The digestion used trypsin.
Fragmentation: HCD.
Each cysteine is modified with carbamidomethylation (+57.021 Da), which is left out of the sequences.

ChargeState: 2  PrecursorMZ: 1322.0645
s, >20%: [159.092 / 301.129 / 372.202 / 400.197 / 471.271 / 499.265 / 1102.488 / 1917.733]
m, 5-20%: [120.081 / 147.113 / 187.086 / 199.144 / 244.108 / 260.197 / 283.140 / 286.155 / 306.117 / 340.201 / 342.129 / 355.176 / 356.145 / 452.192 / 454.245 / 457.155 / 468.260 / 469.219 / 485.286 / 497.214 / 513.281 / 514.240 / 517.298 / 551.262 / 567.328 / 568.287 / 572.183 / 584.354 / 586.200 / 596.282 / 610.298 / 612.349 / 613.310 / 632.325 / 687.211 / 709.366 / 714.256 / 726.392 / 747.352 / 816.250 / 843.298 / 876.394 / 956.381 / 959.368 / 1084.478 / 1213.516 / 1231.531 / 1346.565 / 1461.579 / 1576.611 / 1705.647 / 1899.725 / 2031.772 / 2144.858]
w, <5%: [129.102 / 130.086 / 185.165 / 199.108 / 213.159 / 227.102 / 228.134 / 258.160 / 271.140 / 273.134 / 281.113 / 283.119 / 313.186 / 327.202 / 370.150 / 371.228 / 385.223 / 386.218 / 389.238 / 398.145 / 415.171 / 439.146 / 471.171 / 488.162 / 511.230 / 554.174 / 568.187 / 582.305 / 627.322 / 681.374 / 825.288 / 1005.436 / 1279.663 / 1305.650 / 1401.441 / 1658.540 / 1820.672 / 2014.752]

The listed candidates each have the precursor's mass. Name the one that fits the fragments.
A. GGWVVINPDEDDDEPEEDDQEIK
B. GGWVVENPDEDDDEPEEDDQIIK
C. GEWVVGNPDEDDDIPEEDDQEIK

Option: A; peptide: GGWVVINPDEDDDEPEEDDQEIK.

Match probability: 99%
Identified fragments:
147.113	y1+
260.197	y2+
389.238	y3+
517.298	y4+
632.325	y5+
747.352	y6+
876.394	y7+
1005.436	y8+
1102.488	y9+
1231.531	y10+
1346.565	y11+
1461.579	y12+
1576.611	y13+
1705.647	y14+
1820.672	y15+
1917.733	y16+
959.368	y16++
2031.772	y17+
2144.858	y18+
301.129	b3+
400.197	b4+
499.265	b5+
612.349	b6+
726.392	b7+
129.102	y1-H2O+
130.086	y1-NH3+
371.228	y3-H2O+
1084.478	y9-H2O+
1213.516	y10-H2O+
1899.725	y16-H2O+
2014.752	y17-NH3+
283.119	b3-H2O+
709.366	b7-NH3+
273.134	a3+
372.202	a4+
471.271	a5+
584.354	a6+
185.165	int. VI-CO
199.108	int. EP-CO
199.144	int. VV
213.159	int. VI
227.102	int. EP
228.134	int. IN
244.108	int. GW
258.160	int. WV-CO
286.155	int. WV
327.202	int. VIN
342.129	int. PDE
356.145	int. EPE
385.223	int. WVV
457.155	int. PDED
471.171	int. DEPE
488.162	int. EDDQ
572.183	int. PDEDD
586.200	int. PEEDD
687.211	int. PDEDDD
714.256	int. PEEDDQ
159.092	Imm-W